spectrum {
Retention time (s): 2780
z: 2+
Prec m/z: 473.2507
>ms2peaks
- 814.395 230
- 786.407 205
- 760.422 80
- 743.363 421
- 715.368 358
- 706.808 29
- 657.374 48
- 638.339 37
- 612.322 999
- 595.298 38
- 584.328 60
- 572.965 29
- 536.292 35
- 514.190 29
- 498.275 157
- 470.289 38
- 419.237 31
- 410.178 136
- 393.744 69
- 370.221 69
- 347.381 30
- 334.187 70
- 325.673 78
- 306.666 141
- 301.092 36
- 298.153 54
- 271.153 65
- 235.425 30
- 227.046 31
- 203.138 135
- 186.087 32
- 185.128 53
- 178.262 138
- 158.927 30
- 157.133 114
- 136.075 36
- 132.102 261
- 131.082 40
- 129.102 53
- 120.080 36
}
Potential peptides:
1) NRVQNMAL, probability 0.99
Modified residues: none
Formula: C38H68N14O12S
Calculated mass: 944.4862 Da
Share of listed intensity explained: 71%
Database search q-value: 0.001
Protein: Translocon-associated protein subunit delta (SSR4, P51571)
Taxon: Homo sapiens
Order not fixed by the main ion series: N1-R2
What each peak is: y1 at 132.102 | y2-H2O at 185.128 | y2 at 203.138 | b2 at 271.153 | b5-NH3++ at 298.153 | b5++ at 306.666 | b3 at 370.221 | b4 at 498.275 | a5 at 584.328 | b5-NH3 at 595.298 | b5 at 612.322 | a6 at 715.368 | b6 at 743.363 | a7 at 786.407 | b7 at 814.395

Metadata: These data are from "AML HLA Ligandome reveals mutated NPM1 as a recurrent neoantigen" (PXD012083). The material is from Homo sapiens. Recorded for this sample: clinical group: acute myeloid leukemia; extract: HLA-bound peptides (immunoprecipitation). No protease was used to prepare these peptides. Note that fragmentation was by HCD.